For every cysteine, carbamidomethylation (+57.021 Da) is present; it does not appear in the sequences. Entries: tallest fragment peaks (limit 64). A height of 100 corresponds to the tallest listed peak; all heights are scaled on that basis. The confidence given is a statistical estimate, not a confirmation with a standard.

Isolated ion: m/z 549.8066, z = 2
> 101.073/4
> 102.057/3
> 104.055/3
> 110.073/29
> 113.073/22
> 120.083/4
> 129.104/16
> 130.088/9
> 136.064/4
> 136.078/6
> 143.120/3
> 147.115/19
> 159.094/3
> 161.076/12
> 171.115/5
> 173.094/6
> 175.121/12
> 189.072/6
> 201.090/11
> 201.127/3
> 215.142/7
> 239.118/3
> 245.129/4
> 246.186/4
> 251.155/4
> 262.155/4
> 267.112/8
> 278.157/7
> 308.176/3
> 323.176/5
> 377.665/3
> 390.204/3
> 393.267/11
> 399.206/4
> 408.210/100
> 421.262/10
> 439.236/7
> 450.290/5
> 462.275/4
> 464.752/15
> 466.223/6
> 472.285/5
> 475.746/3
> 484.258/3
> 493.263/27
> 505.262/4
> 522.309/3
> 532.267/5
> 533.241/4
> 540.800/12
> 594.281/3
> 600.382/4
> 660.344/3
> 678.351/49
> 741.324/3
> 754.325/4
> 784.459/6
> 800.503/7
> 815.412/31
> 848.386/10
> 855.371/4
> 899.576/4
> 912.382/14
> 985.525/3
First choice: LGIHESTVSR
How sure: 0.99
Runners-up: n/a
PTMs: none | Molecular formula: C46H79N15O16 | Monoisotopic mass: 1097.5829 Da | Error: +14.3 ppm | Matched intensity: 58% | Bonds covered: 7 of 9 | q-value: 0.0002 | Source protein: RNA polymerase factor sigma-54 (rpoN, A0AAW9K617) | Species: Carnobacterium maltaromaticum | Order taken from the database: E5-S6, T7-V8
Peak labels:
> 101.073/4 = n/a
> 102.057/3 = imm(E)
> 104.055/3 = n/a
> 110.073/29 = imm(H)
> 113.073/22 = n/a
> 120.083/4 = n/a
> 129.104/16 = n/a
> 130.088/9 = n/a
> 136.064/4 = n/a
> 136.078/6 = n/a
> 143.120/3 = a_2
> 147.115/19 = n/a
> 159.094/3 = n/a
> 161.076/12 = n/a
> 171.115/5 = b_2
> 173.094/6 = n/a
> 175.121/12 = y_1
> 189.072/6 = n/a
> 201.090/11 = n/a
> 201.127/3 = int. TV
> 215.142/7 = n/a
> 239.118/3 = int. HE-CO
> 245.129/4 = y_2-NH3
> 246.186/4 = n/a
> 251.155/4 = int. IH
> 262.155/4 = y_2
> 267.112/8 = int. HE
> 278.157/7 = n/a
> 308.176/3 = int. GIH
> 323.176/5 = n/a
> 377.665/3 = n/a
> 390.204/3 = n/a
> 393.267/11 = a_4
> 399.206/4 = y_7-H2O 2+
> 408.210/100 = y_7 2+
> 421.262/10 = b_4
> 439.236/7 = n/a
> 450.290/5 = n/a
> 462.275/4 = y_4
> 464.752/15 = y_8 2+
> 466.223/6 = n/a
> 472.285/5 = n/a
> 475.746/3 = n/a
> 484.258/3 = y_9-H2O 2+
> 493.263/27 = y_9 2+
> 505.262/4 = n/a
> 522.309/3 = n/a
> 532.267/5 = n/a
> 533.241/4 = n/a
> 540.800/12 = parent-H2O 2+
> 594.281/3 = n/a
> 600.382/4 = n/a
> 660.344/3 = y_6-H2O
> 678.351/49 = y_6
> 741.324/3 = n/a
> 754.325/4 = n/a
> 784.459/6 = n/a
> 800.503/7 = n/a
> 815.412/31 = y_7
> 848.386/10 = n/a
> 855.371/4 = n/a
> 899.576/4 = n/a
> 912.382/14 = n/a
> 985.525/3 = y_9
Probably mixed in: GMGNM[Oxidation]QGMMK/2 at m/z 550.73, with y_1 147.115, b_2 189.072, y_2 278.157, y_4 466.223, y_5 594.281, y_6 741.324, y_8 912.382

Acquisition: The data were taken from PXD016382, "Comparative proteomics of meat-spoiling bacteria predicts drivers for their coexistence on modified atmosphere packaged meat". Sample details: material: bacterial cells; medium: meat simulation medium; time: exponential growth phase. Protease used: trypsin. Instrument: Q Exactive HF-X, HCD.